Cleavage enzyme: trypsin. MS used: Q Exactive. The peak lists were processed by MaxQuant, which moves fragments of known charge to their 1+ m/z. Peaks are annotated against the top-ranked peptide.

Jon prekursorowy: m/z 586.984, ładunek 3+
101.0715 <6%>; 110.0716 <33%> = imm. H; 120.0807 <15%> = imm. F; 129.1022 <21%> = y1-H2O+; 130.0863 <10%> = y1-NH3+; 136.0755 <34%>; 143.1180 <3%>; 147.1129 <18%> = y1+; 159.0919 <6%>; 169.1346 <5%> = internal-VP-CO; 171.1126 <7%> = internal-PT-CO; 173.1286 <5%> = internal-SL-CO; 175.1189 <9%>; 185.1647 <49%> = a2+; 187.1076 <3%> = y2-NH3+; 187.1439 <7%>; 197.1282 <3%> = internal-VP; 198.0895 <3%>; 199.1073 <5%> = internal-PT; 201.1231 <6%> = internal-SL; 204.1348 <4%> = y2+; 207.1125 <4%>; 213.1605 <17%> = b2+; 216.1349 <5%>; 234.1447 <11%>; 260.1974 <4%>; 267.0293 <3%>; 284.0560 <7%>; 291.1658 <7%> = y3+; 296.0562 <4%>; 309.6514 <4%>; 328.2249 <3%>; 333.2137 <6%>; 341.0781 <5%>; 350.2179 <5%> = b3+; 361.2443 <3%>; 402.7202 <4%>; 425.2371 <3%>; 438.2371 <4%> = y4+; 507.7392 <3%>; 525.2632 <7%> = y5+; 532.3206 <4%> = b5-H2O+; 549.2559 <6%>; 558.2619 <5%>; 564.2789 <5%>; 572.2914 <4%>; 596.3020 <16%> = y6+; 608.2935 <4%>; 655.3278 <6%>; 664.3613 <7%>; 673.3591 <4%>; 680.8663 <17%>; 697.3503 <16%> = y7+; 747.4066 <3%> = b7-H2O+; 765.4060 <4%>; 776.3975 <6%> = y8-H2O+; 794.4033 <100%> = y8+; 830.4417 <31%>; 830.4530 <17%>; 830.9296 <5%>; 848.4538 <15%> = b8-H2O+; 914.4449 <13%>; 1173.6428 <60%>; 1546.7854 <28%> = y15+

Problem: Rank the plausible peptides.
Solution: IVHSLNTTVPTASFSGK (99%)

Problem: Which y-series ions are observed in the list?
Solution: y1, y2, y3, y4, y5, y6, y7, y8 and y15.

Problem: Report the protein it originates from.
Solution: Protein MIX23 (mix23, Q6PBK1), residues 30 to 46.

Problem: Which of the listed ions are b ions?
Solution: b2 and b3.

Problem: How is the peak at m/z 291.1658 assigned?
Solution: The ion y3+ accounts for m/z 291.1658: the last 3 residues (SGK), charge 1+.